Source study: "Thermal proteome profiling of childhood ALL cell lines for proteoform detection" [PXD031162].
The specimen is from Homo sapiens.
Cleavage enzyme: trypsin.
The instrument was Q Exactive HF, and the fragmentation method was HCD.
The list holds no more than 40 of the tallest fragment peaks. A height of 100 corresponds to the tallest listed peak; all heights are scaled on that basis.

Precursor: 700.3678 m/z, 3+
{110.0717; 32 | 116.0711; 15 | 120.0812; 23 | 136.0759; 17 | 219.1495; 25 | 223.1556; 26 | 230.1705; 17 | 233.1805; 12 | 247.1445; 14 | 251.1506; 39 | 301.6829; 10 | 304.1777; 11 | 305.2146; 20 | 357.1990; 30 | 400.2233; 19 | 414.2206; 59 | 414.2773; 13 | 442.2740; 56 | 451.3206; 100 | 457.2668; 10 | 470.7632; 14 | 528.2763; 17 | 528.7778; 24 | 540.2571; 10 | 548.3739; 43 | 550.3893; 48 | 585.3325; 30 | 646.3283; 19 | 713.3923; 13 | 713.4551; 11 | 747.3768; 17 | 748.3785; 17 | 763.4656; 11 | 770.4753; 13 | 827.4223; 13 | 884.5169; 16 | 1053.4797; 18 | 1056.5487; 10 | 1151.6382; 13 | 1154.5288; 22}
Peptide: [TMTpro]-HE[Methyl]QNIDC[Carbamidomethyl]GGGYVK[TMTpro]
Confidence: 0.90
Elemental formula: C78[13C]14H145N21[15N]4O28S
Calculated monoisotopic mass: 2098.0763 Da
Mass error: +2.5 ppm
Matched intensity: 53%
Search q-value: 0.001
From protein: Calreticulin (CALR, P27797)
Residues: 99-111
Precursor neutral mass: 2098.082 Da
Explained peaks: y_1 451.3206, y_2 550.3893, y_3 713.4551, y_4 770.4753, y_6 884.5169, b_1 442.2740, b_2 585.3325, b_3 713.3923, b_3^2 357.1990, b_4^2 414.2206, b_5^2 470.7632, b_6^2 528.2763, a_1 414.2773, Imm-H 110.0717, Imm-Y 136.0759, intact tag 305.2146